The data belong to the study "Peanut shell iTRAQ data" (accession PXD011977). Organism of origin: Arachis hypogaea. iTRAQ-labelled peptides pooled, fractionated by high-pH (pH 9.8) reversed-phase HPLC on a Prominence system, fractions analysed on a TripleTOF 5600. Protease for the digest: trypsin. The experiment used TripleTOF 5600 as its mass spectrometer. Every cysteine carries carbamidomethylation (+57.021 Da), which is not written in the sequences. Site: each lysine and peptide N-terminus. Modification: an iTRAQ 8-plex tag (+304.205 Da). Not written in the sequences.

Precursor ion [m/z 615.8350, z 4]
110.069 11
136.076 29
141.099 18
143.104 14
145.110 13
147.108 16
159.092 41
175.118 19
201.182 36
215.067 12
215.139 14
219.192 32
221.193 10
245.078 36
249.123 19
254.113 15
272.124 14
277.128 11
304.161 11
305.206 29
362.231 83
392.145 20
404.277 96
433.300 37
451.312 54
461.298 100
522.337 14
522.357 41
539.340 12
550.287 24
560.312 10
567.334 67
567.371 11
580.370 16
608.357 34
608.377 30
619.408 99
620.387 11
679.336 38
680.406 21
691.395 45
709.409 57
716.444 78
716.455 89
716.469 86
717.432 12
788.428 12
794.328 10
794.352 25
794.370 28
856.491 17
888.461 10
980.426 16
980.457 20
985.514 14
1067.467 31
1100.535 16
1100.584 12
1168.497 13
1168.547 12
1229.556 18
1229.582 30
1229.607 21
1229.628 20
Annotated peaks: 451.312 = y1 +K, 522.357 = y2 +A, 619.408 = y3 +P, 716.455 = y4 +P, 362.231 = b1 +G, 461.298 = b2 +V, 608.377 = b3 +F, 709.409 = b4 +T, 856.491 = b5 +F, 985.514 = b6 +E, 1100.535 = b7 +D, 1229.607 = b8 +E, 691.395 = b4-H2O, 433.300 = a2, 580.370 = a3, 392.145 = int. FED
Leading candidate: GVFTFEDEITSTLPPAK (prob. 0.99)
Modifications: only the fixed ones | Precursor mass error: -12.2 ppm | Bonds covered: 12 of 16 | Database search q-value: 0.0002 | Precursor neutral mass: 2459.311 Da | Order taken from the database: I9-L13